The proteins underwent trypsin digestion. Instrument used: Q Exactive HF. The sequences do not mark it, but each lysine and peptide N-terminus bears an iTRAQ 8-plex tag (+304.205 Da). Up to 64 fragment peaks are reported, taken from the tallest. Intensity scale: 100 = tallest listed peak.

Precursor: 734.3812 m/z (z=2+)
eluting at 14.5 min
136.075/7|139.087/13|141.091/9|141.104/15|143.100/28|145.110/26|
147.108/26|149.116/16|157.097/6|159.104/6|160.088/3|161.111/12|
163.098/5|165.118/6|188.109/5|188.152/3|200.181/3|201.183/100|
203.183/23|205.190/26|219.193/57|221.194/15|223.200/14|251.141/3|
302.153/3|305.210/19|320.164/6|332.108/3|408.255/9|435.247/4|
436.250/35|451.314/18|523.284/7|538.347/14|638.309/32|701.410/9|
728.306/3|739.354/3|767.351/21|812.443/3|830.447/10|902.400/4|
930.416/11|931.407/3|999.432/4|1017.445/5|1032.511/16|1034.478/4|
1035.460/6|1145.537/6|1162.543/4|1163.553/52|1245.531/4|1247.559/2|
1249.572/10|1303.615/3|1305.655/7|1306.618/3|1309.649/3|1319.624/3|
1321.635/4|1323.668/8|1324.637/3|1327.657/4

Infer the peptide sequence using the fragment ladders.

Given a precursor m/z of 734.3812 and a charge of 2+, the neutral mass equals 1466.748 Da.

Take water plus a proton (19.018) as the start and read the y series from the C-terminus:
y1 451.314: +432.296 = K(+304.21)
y2 538.347: +87.033 = S
y3 701.410: +163.063 = Y
y4 830.447: +129.037 = E
y6 1032.511: +202.064 = possibly A + M, or C + V, or D + S
Going from the last y ion to the whole peptide (MH+): 435.24 = M with the terminal +304.21

b series, read from the N-terminus, beginning at a proton (1.007):
b1 436.250: +435.243 = M with the terminal +304.21
b2 523.284: +87.034 = S
b3 638.309: +115.025 = D
b4 767.351: +129.042 = E
b5 930.416: +163.065 = Y
b6 1017.445: +87.029 = S
Spacing between the final b ion and MH+ minus water: 432.30 = K(+304.21)

Matched peptide: MSDEYSK. Calculated mass: 1466.754 Da.

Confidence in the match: very strong
Interpreted peaks: 136.075 immonium Y | 305.210 tag ion | 332.108 internal-SDE | 408.255 a1 | 436.250 b1 | 451.314 y1 | 523.284 b2 | 538.347 y2 | 638.309 b3 | 701.410 y3 | 739.354 a4 | 767.351 b4 | 812.443 y4-H2O | 830.447 y4 | 930.416 b5 | 999.432 b6-H2O | 1017.445 b6 | 1032.511 y6